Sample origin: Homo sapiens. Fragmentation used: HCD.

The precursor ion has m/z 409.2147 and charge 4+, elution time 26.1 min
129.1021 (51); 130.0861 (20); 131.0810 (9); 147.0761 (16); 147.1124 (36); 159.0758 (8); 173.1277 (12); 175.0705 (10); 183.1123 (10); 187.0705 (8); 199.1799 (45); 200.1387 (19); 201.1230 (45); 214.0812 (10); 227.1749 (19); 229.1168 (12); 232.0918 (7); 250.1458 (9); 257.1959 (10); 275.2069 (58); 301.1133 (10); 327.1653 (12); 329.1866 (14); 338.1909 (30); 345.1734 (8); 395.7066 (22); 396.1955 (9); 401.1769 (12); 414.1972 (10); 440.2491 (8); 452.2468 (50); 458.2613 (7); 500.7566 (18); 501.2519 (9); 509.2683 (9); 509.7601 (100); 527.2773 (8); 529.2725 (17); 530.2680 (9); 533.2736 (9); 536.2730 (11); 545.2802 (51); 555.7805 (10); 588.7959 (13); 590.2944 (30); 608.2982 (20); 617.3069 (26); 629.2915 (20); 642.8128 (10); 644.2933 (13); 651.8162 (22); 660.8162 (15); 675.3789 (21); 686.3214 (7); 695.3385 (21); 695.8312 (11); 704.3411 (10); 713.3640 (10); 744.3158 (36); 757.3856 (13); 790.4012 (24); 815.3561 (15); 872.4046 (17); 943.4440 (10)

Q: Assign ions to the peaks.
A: 129.1021 y1-H2O, 130.0861 y1-NH3, 131.0810 internal SA-CO, 147.0761 internal SS-CO, 147.1124 y1, 159.0758 internal SA, 173.1277 internal LS-CO, 175.0705 internal SS, 183.1123 internal LS-H2O, 187.0705 internal AD, 199.1799 a2, 201.1230 internal LS, 214.0812 internal SSG-H2O, 227.1749 b2, 229.1168 internal DL, 232.0918 internal SSG, 257.1959 y2-H2O, 275.2069 y2, 329.1866 y5-H2O^2, 338.1909 y5^2, 345.1734 internal LSSG, 395.7066 y6^2, 401.1769 internal DER, 440.2491 b5-H2O, 452.2468 y7^2, 458.2613 b5, 500.7566 y8-H2O^2, 501.2519 y8-NH3^2, 509.7601 y8^2, 527.2773 b6-H2O, 529.2725 internal ERDK, 536.2730 y9-H2O^2, 545.2802 y9^2, 588.7959 y10^2, 608.2982 y11-H2O^2, 617.3069 y11^2, 651.8162 y12-H2O^2, 660.8162 y12^2, 675.3789 y5, 695.3385 y13-H2O^2, 695.8312 y13-NH3^2, 704.3411 y13^2, 790.4012 y6

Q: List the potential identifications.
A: ILSSGSADLDERDKK - 99%

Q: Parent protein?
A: Putative ankyrin repeat domain-containing protein 26-like protein (ANKRD26P1, Q6NSI1), residues 68 to 82.

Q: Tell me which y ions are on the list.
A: y1, y2, y5, y6, y7, y8, y9, y10, y11, y12 and y13.